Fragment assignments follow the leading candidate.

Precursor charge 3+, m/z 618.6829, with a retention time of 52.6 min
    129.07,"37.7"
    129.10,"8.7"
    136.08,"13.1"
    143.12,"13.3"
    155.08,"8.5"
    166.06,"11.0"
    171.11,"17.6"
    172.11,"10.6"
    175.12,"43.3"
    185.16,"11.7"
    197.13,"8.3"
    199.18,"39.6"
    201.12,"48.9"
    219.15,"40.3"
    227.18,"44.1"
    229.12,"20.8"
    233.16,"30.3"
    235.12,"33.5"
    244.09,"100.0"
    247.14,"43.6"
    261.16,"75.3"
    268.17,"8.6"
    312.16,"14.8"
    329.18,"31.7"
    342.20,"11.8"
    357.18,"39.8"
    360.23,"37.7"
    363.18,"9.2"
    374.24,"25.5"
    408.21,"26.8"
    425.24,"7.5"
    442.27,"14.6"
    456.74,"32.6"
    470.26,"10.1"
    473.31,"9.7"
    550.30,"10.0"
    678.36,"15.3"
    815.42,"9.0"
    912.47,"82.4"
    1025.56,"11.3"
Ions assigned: 175.12: y1 +R | 550.30: y4 +FIN[+0.9840] | 678.36: y5 +Q | 815.42: y6 +H | 408.21: y6^2 | 912.47: y7 +P | 456.74: y7^2 | 1025.56: y8 +I | 129.07: b2 +GA | 244.09: b3 +D | 357.18: b4 +I | 470.26: b5 +L | 329.18: a4 | 442.27: a5 | 342.20: DIL internal | 360.23: IFV internal | 363.18: PHQ internal | 374.24: LIF internal | 473.31: LIFV internal
Putative IDs:
- GADILIFVIPHQFIN[+0.9840]R | 95%
Bonds covered: 10 of 15

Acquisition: Sample conditions: organism: Vibrio anguillarum. Proteolytic enzyme: trypsin. The instrument was Q Exactive, and the fragmentation method was HCD.